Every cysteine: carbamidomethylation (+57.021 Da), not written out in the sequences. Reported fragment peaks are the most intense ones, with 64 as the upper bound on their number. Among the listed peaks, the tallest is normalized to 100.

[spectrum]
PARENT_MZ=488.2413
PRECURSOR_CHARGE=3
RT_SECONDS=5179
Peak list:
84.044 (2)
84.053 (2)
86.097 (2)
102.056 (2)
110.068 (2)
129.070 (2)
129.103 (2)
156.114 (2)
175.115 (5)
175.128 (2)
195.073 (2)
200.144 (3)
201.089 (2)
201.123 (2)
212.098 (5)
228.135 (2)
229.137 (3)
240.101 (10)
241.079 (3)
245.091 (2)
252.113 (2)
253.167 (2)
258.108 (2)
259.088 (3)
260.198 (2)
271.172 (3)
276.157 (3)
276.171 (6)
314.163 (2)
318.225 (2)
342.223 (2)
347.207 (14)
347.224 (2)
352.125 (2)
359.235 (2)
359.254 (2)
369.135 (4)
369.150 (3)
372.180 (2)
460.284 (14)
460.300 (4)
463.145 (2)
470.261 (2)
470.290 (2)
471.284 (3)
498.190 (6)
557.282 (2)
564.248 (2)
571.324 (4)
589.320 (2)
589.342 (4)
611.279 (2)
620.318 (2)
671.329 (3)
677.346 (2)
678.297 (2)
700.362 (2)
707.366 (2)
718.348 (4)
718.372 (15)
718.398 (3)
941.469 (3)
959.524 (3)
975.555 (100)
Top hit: TEEKEQEELATR
Assignment confidence: 75%
Precursor neutral mass: 1461.702 Da
Peak assignments: 84.044 = Imm-E-18, 86.097 = Imm-L/I, 102.056 = Imm-E, 276.171 = y2, 347.207 = y3, 460.284 = y4, 571.324 = y5-18, 589.320 = y5, 700.362 = y6-18, 718.372 = y6

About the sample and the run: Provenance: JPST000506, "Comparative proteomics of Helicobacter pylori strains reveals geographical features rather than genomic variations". Experimental condition: organism: Helicobacter pylori. Proteins were subjected to digestion with trypsin.